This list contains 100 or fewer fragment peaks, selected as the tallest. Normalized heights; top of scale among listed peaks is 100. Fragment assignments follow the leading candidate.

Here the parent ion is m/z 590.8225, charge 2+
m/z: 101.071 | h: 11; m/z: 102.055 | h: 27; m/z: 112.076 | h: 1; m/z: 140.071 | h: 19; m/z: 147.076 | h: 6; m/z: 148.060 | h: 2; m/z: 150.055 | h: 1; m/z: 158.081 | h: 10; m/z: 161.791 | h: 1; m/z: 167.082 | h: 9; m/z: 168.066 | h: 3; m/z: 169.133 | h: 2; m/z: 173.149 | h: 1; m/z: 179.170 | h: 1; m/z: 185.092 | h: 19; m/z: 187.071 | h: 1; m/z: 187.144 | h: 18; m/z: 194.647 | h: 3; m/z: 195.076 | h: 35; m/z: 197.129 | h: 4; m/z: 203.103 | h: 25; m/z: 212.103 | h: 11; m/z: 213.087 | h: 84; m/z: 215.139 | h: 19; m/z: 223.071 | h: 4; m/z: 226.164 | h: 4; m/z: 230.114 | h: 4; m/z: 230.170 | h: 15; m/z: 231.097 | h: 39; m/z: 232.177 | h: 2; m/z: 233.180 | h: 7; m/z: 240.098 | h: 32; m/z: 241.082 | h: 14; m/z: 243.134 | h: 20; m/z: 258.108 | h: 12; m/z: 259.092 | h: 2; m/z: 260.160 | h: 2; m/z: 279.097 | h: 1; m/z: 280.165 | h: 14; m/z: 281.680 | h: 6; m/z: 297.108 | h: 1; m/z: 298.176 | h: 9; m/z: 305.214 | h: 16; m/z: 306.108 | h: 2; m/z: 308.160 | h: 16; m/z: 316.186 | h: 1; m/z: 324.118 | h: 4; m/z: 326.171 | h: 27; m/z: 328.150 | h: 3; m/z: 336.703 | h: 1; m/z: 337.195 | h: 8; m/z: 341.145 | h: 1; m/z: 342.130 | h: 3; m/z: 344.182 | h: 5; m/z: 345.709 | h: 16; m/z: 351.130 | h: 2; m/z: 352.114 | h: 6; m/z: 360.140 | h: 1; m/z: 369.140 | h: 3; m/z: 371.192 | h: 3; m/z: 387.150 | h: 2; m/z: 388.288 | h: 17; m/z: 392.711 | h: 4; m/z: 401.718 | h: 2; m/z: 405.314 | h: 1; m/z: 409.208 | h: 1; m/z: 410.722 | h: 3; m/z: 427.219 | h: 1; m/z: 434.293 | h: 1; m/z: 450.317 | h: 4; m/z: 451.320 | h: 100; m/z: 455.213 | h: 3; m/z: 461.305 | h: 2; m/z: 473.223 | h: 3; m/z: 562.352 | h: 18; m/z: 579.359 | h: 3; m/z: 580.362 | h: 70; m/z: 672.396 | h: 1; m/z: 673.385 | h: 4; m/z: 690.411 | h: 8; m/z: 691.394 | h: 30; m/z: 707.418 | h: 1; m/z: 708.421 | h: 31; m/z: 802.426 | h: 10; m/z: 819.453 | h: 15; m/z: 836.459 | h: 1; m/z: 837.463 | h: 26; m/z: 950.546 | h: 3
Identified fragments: 101.071 -> immonium Q, 102.055 -> a_1, 187.144 -> int TI-CO, 197.129 -> int TI-H2O, 203.103 -> a_2, 213.087 -> b_2-H2O, 215.139 -> int TI, 230.114 -> int EQ-CO, 231.097 -> b_2, 240.098 -> int EQ-H2O, 243.134 -> int IE, 258.108 -> int EQ, 305.214 -> whole tag, 316.186 -> a_3, 326.171 -> b_3-H2O, 344.182 -> b_3, 369.140 -> int EQE-H2O, 371.192 -> int IEQ, 387.150 -> int EQE, 410.722 -> y_4-NH3^2+, 434.293 -> y_1-NH3, 451.320 -> y_1, 455.213 -> b_4-H2O, 473.223 -> b_4, 562.352 -> y_2-H2O, 580.362 -> y_2, 690.411 -> y_3-H2O, 691.394 -> y_3-NH3, 708.421 -> y_3, 819.453 -> y_4-H2O, 837.463 -> y_4, 950.546 -> y_5
Peptide: ETIEQEK[TMTpro]
Assignment confidence: 0.98
Molecular formula: C44[13C]7H86N10[15N]2O19
Calculated mass: 1179.6308 Da
Error: -0.3 ppm
Explained intensity: 67%
Measured neutral mass: 1179.630 Da
Order not shown by the fragments: E1-T2

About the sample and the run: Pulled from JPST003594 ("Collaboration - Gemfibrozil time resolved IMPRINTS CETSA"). Organism of origin: Homo sapiens. Sample conditions: strain: PC3; fraction: 12. Digestion protease: trypsin. The instrument in this experiment was Q Exactive; ions were fragmented by HCD.